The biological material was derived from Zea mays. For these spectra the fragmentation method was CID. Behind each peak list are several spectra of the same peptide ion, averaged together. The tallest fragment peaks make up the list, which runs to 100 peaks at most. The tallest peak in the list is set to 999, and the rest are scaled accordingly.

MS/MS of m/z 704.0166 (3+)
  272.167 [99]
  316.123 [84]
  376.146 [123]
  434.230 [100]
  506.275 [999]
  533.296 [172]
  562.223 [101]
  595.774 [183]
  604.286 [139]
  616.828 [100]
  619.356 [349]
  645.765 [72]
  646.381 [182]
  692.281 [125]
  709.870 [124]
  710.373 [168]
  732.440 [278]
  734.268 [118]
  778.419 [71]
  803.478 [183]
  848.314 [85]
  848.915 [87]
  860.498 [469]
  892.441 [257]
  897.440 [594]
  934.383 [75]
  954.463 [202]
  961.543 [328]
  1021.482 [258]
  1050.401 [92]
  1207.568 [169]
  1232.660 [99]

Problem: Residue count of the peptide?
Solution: The peptide has 19 residues.

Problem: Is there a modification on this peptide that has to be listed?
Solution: None to report.

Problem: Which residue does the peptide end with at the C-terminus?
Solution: Arginine [R].

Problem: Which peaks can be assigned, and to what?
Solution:
y2 272.17
int PDY 376.15
y4 506.28
int PDYW 562.22
y12^2+ 616.83
y5 619.36
b6 692.28
y13^2+ 709.87
y13^2+ isotope 710.37
y6 732.44
int PDYWGD 734.27
y7 803.48
y15^2+ 848.92
y8 860.50
y16^2+ 897.44
y17^2+ 954.46
y9 961.54
b9 1050.40
y12 1232.66

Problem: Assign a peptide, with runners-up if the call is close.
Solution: TTNPDYWGDVTGALLPHPR
Confidence in the match: confident

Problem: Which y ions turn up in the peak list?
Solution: y2, y4, y5, y6, y7, y8, y9, y12, y13, y15, y16 and y17.